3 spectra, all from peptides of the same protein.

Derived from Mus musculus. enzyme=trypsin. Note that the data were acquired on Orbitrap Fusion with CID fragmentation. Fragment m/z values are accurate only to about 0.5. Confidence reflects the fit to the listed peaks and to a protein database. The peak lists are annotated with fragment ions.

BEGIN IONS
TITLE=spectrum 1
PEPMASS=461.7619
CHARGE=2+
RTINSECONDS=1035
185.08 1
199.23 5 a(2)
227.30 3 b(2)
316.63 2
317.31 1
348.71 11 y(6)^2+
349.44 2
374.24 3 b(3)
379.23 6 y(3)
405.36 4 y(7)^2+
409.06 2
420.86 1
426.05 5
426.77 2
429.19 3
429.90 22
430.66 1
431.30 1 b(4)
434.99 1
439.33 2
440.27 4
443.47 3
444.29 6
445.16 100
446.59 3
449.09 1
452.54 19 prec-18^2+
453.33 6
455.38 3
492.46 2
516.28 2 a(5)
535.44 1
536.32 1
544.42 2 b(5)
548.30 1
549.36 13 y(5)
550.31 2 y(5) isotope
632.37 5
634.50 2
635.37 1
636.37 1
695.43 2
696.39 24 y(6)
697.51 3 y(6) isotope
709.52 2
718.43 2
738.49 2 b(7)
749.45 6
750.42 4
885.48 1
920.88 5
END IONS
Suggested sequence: LIM[Oxidation]GIGHR[Label:13C(6)15N(4)]
Match probability: 99%
Not ruled out: none close

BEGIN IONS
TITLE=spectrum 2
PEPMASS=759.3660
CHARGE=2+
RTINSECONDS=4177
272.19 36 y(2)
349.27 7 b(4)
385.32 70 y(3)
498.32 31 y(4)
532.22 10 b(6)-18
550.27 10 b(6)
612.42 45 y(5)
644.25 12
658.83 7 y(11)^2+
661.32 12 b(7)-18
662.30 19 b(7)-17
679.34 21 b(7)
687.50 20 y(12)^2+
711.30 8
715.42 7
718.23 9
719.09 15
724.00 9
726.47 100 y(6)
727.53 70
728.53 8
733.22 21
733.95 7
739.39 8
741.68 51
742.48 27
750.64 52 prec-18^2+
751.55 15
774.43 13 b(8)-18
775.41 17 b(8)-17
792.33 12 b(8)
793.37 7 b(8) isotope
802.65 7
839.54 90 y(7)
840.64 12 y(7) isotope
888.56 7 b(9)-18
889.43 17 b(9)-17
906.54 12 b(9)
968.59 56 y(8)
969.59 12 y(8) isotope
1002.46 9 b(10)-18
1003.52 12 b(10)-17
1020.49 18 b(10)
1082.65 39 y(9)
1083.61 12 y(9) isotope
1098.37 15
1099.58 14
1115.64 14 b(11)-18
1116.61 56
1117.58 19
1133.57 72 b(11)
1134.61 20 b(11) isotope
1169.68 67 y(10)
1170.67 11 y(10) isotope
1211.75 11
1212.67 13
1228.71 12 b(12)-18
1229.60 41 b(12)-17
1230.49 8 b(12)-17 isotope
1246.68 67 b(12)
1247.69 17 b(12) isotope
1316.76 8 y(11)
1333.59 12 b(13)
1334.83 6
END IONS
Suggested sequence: SGGM[Oxidation]SNELNNIISR[Label:13C(6)15N(4)]
Match probability: 99%
Not ruled out: none close

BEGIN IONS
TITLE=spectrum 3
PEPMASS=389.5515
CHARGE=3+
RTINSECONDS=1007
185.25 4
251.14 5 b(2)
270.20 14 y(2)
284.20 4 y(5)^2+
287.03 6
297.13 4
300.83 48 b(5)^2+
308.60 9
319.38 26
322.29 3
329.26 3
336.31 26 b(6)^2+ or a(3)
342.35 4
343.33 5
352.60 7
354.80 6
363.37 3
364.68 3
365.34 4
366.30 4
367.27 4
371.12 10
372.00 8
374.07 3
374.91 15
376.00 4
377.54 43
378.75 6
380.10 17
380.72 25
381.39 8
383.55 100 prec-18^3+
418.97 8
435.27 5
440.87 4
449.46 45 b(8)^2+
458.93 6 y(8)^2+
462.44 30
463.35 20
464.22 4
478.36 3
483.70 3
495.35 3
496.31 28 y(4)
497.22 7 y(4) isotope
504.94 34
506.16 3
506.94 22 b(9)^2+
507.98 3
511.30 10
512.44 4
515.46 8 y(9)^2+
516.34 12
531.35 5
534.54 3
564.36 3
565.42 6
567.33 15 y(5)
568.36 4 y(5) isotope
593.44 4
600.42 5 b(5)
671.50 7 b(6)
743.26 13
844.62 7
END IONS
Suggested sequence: HLLVHAPEDK[Label:13C(6)15N(2)]
Match probability: 99%
Not ruled out: none close

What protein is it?
ATP-citrate synthase (Acly, Q91V92).

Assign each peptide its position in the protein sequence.
HLLVHAPEDK (168-177), SGGMSNELNNIISR (653-666), LIMGIGHR (959-966).

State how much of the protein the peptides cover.
The sequence coverage is 32 of 1091 residues, equal to 3%.